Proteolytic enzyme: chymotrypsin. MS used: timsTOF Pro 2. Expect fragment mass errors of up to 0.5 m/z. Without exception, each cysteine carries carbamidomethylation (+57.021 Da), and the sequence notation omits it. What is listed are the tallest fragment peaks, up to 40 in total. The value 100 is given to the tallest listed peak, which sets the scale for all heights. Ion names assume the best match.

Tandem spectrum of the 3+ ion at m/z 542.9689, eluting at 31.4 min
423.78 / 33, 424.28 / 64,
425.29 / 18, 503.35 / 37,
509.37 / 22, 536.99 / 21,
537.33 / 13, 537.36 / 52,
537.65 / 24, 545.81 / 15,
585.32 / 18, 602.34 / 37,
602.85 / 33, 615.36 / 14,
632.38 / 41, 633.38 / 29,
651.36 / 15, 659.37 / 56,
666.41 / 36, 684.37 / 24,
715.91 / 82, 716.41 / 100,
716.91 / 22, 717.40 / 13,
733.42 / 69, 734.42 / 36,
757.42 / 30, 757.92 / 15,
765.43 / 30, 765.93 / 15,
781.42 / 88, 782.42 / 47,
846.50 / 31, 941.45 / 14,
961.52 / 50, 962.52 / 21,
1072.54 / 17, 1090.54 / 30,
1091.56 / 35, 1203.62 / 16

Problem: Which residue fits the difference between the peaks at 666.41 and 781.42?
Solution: The residue matching the gap of 115.01 is aspartate (D), residue mass 115.03.

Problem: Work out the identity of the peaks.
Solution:
503.35  y(4)
632.38  y(5)
733.42  y(6)
846.50  y(7)
423.78  y(7)(2+)
961.52  y(8)
1090.54  y(9)
545.81  y(9)(2+)
1203.62  y(10)
602.34  y(10)(2+)
659.37  y(11)(2+)
715.91  y(12)(2+)
765.43  y(13)(2+)
424.28  b(4)
537.36  b(5)
666.41  b(6)
781.42  b(7)
684.37  b(12)(2+)
615.36  y(5)-NH3
1072.54  y(9)-H2O
509.37  a(5)
425.29  b(4) iso1
734.42  y(6) iso1
782.42  b(7) iso1
962.52  y(8) iso1

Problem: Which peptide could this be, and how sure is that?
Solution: PVINIEDLTEKDKL (prob. 99%)

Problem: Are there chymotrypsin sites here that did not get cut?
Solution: The count is 1, after L8.

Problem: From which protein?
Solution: Guanine nucleotide-binding protein G(T) subunit gamma-T1 (GNGT1, P63211), residues 2 to 15.

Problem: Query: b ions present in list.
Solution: b4, b5, b6, b7 and b12.

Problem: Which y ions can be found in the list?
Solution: y4, y5, y6, y7, y8, y9, y10, y11, y12 and y13.